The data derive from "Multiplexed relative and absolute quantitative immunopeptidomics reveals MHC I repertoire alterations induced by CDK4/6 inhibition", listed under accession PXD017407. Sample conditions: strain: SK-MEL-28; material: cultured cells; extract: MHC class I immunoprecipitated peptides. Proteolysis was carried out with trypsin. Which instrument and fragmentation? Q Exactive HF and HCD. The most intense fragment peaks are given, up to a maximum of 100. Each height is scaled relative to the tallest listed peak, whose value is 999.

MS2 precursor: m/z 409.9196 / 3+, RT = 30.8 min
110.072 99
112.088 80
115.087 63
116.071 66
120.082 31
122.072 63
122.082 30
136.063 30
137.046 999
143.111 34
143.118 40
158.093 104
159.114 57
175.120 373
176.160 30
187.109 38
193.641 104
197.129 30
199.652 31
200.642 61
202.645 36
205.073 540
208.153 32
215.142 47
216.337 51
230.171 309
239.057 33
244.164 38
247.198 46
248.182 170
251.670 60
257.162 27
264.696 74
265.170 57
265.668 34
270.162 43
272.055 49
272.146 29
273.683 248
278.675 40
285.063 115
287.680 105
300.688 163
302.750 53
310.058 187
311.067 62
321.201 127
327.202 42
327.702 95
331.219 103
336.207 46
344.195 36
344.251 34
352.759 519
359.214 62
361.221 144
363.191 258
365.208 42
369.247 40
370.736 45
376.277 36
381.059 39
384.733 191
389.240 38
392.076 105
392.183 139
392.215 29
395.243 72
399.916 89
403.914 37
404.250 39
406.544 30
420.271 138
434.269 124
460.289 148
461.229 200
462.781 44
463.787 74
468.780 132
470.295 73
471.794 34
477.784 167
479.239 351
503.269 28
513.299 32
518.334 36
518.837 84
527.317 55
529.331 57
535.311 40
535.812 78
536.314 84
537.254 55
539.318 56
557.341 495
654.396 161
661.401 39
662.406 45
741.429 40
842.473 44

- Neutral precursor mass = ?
  1226.737 Da, from (m/z − 1.00728) × 3.

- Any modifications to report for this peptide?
  Yes, the peptide bears a TMT 6/10/11-plex tag on the N-terminus.

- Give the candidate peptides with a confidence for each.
  (+229.16)-RTSPPVSVR
Estimated probability: 99%
Not ruled out: n/a

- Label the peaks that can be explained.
  imm(R-NH3) (112.088); y1-NH3+ (158.093); y1+ (175.120); b1++ (193.641); whole tag (230.171); b2++ (244.164); y2-NH3+ (257.162); b3-H2O++ (278.675); b3++ (287.680); b4-H2O++ (327.202); y6++ (327.702); b4++ (336.207); y3-NH3+ (344.195); y3+ (361.221); b5++ (384.733); prec-H2O+++ (403.914); prec-H2O+++ iso1 (404.250); b6++ (434.269); y4+ (460.289); b7-H2O++ (468.780); b2-NH3+ (470.295); b7++ (477.784); b8++ (527.317); y5+ (557.341); y6+ (654.396); y7+ (741.429); y8+ (842.473)

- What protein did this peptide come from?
  Syntaphilin (SNPH, O15079), residues 18 to 26.